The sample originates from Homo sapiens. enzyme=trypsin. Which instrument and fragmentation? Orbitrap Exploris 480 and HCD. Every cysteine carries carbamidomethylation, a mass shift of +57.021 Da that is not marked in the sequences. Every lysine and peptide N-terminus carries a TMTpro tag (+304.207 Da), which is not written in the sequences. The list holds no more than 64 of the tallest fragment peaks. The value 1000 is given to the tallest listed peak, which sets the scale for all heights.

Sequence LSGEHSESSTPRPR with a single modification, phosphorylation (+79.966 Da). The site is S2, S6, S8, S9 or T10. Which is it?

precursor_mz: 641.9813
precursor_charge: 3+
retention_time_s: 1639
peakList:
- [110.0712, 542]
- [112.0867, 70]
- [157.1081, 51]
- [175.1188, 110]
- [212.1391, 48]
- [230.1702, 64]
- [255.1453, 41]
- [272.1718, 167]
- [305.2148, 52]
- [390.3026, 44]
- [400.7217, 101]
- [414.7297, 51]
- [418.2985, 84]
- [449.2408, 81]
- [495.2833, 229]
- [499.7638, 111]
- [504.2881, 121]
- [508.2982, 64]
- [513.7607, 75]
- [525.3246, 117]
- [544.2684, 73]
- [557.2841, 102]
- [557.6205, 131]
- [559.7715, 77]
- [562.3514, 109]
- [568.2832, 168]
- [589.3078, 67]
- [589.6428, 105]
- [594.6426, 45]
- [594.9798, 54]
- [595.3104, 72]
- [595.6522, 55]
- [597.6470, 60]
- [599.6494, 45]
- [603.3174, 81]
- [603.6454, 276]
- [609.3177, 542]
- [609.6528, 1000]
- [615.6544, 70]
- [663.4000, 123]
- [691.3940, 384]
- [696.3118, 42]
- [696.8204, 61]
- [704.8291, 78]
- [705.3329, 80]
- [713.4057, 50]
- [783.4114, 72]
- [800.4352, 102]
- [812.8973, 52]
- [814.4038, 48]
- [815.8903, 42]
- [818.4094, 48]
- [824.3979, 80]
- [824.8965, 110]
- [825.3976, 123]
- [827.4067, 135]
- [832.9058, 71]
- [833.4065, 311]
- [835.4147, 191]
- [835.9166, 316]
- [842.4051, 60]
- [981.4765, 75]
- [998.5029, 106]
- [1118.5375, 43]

The ions y7^2 at 400.7217 and y7 at 800.4352 fit S6 and not S8. The ions y7^2 at 400.7217, y6 at 713.4057 and y7 at 800.4352 fit S6 and not S9. The ions b5^2 at 414.7297, b3 at 562.3514 and b4 at 691.3940 fit S6 and not S2. The site turns out to be S6: LSGEHS[Phospho]ESSTPRPR.

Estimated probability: 99%
Peak labels:
m/z 110.0712: H immonium
m/z 112.0867: R-NH3 immonium
m/z 157.1081: y1-H2O
m/z 175.1188: y1
m/z 255.1453: y2-NH3
m/z 272.1718: y2
m/z 305.2148: cleaved tag
m/z 390.3026: a1
m/z 400.7217: y7^2
m/z 414.7297: b5^2
m/z 418.2985: b1
m/z 449.2408: b6-H3PO4^2
m/z 508.2982: y4-NH3
m/z 513.7607: b7-H3PO4^2
m/z 525.3246: y4
m/z 562.3514: b3
m/z 568.2832: y10-H3PO4^2
m/z 609.3177: prec-H3PO4^3
m/z 609.6528: prec-H3PO4^3 iso1
m/z 663.4000: a4
m/z 691.3940: b4
m/z 704.8291: y13-H3PO4^2
m/z 705.3329: y13-H3PO4^2 iso1
m/z 713.4057: y6
m/z 783.4114: y7-NH3
m/z 800.4352: y7
m/z 998.5029: y9-H3PO4